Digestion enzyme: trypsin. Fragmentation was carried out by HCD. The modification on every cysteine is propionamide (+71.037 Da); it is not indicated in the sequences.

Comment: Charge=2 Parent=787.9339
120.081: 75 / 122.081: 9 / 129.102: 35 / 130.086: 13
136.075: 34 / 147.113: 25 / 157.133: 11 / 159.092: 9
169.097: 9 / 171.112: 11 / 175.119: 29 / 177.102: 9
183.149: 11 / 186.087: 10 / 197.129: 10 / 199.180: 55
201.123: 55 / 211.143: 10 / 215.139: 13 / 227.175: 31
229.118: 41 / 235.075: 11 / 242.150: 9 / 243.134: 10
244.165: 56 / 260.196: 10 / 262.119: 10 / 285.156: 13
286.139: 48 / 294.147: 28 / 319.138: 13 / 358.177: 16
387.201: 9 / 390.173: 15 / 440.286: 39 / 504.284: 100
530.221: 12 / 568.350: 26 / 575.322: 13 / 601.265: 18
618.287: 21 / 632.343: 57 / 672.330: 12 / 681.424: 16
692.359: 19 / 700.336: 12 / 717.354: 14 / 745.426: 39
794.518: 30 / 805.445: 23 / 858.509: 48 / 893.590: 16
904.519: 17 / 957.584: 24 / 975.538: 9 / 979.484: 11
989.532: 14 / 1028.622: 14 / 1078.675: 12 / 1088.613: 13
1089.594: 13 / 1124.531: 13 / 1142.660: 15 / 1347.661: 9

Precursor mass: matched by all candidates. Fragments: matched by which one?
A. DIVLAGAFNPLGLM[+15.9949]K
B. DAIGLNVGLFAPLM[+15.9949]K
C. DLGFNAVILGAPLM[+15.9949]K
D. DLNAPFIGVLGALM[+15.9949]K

C fits best. Matched b and y ions per candidate: 3 for A, 4 for B, 14 for C and 3 for D.

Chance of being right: 99%
Fragment annotation: 120.08 Imm-F, 129.10 y1-H2O+, 130.09 y1-NH3+, 147.11 y1+, 169.10 int(AP), 171.11 int(LG), 183.15 int(PL-CO), 186.09 int(NA), 199.18 int(IL-CO), 201.12 a2+, 211.14 int(PL), 227.18 int(IL), 229.12 b2+, 242.15 int(LGA), 262.12 int(FN), 285.16 int(NAV), 286.14 b3+, 294.15 y2+, 319.14 int(GFN), 358.18 int(PLM[+15.9949]), 390.17 int(GFNA), 440.29 y4-CH4SO+, 504.28 y4+, 530.22 b5-NH3+, 575.32 y5+, 601.27 b6-NH3+, 618.29 b6+, 632.34 y6+, 681.42 y7-CH4SO+, 717.35 b7+, 745.43 y7+, 858.51 y8+, 957.58 y9+, 1028.62 y10+, 1142.66 y11+